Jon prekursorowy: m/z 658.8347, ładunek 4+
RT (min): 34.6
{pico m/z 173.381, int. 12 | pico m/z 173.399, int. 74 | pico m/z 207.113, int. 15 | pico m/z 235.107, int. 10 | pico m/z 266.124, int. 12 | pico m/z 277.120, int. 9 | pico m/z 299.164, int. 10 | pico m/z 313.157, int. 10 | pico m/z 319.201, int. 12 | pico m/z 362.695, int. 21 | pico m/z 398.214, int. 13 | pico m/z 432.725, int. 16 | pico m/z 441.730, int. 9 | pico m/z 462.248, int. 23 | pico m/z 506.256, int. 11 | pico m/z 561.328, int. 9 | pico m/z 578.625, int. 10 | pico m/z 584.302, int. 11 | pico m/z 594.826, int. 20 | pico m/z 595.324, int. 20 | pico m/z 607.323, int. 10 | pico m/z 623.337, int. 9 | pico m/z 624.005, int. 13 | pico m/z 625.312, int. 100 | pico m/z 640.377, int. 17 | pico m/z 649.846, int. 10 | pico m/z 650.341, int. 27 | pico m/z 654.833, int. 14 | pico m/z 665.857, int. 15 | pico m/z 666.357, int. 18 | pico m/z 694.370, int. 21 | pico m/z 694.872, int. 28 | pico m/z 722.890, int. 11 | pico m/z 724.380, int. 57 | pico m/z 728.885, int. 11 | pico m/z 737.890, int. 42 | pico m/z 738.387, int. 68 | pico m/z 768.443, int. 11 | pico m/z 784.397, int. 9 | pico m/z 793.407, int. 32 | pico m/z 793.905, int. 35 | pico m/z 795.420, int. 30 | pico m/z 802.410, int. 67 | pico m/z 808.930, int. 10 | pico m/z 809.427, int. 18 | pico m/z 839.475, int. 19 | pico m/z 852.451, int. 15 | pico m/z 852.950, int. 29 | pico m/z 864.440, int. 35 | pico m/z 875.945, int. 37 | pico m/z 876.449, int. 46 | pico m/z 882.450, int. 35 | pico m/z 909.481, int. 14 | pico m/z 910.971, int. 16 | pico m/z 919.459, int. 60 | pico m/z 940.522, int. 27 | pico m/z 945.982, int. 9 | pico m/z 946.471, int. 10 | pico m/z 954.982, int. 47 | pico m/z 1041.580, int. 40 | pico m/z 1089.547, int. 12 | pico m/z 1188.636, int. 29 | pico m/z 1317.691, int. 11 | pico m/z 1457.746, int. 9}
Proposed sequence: GHAPVYVASFQ(+0.98)SAQFTTAQHALTAK
Match probability: 0.50
Not ruled out: GHAPVYVASFQSAQ(+0.98)FTTAQHALTAK 0.45
Protein match: non-specific serine/threonine protein kinase (spk1, A0A0D8FWM5) | Protein's organism: Ferrimicrobium acidiphilum | Measured neutral mass: 2631.310 Da
Ion assignments (best match): {"internal SF-CO": 207.113, "internal SF": 235.107, "b3": 266.124, "internal FQ(+0.98)": 277.120, "b6(2+)": 313.157, "y3": 319.201, "b7(2+)": 362.695, "b8(2+)": 398.214, "b9-H2O(2+)": 432.725, "b9(2+)": 441.730, "b5": 462.248, "b10-H2O(2+)": 506.256, "y16(3+)": 584.302, "y11(2+)": 594.826, "y11(2+) M+1": 595.324, "b6": 625.312, "y6": 640.377, "y12-H2O(2+)": 649.846, "y12-NH3(2+)": 650.341, "y13(2+)": 694.370, "y13(2+) M+1": 694.872, "b7": 724.380, "y14-H2O(2+)": 728.885, "y14(2+)": 737.890, "y14(2+) M+1": 738.387, "y7": 768.443, "y15-H2O(2+)": 793.407, "y15-NH3(2+)": 793.905, "b8": 795.420, "y15(2+)": 802.410, "y8": 839.475, "b9-H2O": 864.440, "y16(2+)": 875.945, "y16(2+) M+1": 876.449, "b9": 882.450, "y17(2+)": 919.459, "y9": 940.522, "y18-H2O(2+)": 945.982, "y18-NH3(2+)": 946.471, "y18(2+)": 954.982, "y10": 1041.580, "y11": 1188.636, "y14-NH3": 1457.746}

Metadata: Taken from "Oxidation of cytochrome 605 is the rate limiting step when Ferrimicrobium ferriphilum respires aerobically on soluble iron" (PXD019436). This one is from Ferrimicrobium acidiphilum DSM 19497. Recorded for this sample: run type: fraction series; strain: DSM 19497; material: cells; fraction: basic reverse phase fraction 04. Cleavage enzyme: trypsin. The measurements used Orbitrap Fusion as the mass spectrometer and HCD for fragmentation.